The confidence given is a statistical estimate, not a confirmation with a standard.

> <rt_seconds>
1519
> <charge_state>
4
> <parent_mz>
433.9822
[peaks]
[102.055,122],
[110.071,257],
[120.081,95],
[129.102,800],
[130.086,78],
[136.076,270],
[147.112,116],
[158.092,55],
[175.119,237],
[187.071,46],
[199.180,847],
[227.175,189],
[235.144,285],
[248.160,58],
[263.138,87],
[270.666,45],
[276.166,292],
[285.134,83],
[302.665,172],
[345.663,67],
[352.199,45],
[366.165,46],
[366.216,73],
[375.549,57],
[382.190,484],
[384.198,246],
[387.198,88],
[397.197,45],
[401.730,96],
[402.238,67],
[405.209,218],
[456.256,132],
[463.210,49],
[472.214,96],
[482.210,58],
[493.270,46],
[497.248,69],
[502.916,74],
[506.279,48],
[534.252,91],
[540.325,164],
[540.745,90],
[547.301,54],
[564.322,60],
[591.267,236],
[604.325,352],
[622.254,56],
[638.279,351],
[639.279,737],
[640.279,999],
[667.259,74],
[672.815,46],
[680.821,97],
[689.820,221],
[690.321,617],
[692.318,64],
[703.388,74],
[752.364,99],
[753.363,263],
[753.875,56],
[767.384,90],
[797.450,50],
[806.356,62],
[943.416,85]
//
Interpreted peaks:
y1+ +R: 175.119
y2+ +T: 276.166
y3+ +E: 405.209
y4+ +E: 534.252
y5+ +G: 591.267
y6+ +T: 692.318
y7+ +N: 806.356
y8+ +H: 943.416
y8++: 472.214
y9++ +H: 540.745
y12++ +GQL: 689.820
y13++ +K: 753.875
y13+++: 502.916
b2+ +IL: 227.175
y1-NH3+: 158.092
y3-H2O+: 387.198
y8-H2O++: 463.210
y12-H2O++: 680.821
a2+: 199.180
Imm-E: 102.055
Imm-H: 110.071
Sequence: ILKGQLHHNTGEETR [99%]
Calculated monoisotopic mass: 1731.9016 Da | Matched intensity: 31% | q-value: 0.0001 | Neutral mass: 1731.900 Da | Stretches of unproven order: G4-L6

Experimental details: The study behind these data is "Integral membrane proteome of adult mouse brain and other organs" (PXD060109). Sample from Mus musculus. Recorded for this sample: genotype: wild type; material: kidney; extract: integral membrane fraction (carbonate-extracted); time: adult. Digested with trypsin.